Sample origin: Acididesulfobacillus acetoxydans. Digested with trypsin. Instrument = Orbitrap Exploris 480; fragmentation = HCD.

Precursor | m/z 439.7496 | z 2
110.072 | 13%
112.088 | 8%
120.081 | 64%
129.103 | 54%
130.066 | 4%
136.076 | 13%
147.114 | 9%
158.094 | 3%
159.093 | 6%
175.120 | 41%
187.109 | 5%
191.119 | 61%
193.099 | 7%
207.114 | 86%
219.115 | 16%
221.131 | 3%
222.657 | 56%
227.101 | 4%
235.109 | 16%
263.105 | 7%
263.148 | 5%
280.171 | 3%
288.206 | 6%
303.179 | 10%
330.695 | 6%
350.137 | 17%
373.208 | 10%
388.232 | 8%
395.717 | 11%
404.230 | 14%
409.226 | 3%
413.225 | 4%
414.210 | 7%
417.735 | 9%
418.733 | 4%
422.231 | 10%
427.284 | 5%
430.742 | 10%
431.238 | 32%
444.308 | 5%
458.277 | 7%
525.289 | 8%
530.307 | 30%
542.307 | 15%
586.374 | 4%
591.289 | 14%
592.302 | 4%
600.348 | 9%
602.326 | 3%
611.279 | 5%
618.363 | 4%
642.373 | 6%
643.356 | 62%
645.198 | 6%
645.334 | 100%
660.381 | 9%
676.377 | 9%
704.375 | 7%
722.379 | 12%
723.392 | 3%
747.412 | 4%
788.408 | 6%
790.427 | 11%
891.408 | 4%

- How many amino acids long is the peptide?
  The peptide is 7 residues long.

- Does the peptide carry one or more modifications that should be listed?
  No, nothing to report.

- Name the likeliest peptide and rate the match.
    AFTDRLR (0.99)

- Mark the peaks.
  R-NH3 immonium (112.09) | F immonium (120.08) | y1-NH3 (158.09) | y1 (175.12) | a2 (191.12) | b2 (219.12) | y4(2+) (280.17) | y2 (288.21) | y5(2+) (330.70) | y6-NH3(2+) (395.72) | y6(2+) (404.23) | y3-NH3 (427.28) | precursor-H2O(2+) (430.74) | precursor-NH3(2+) (431.24) | y3 (444.31) | y4-NH3 (542.31) | b5 (591.29) | y5-H2O (642.37) | y5-NH3 (643.36) | y5 (660.38) | b6 (704.38) | y6-NH3 (790.43)
Likely interfering peptide: SFDVQGAR, 2+, precursor 440.22. Ions: b2 (235.11) | y3 (303.18) | b3 (350.14) | y5 (530.31) | y6 (645.33)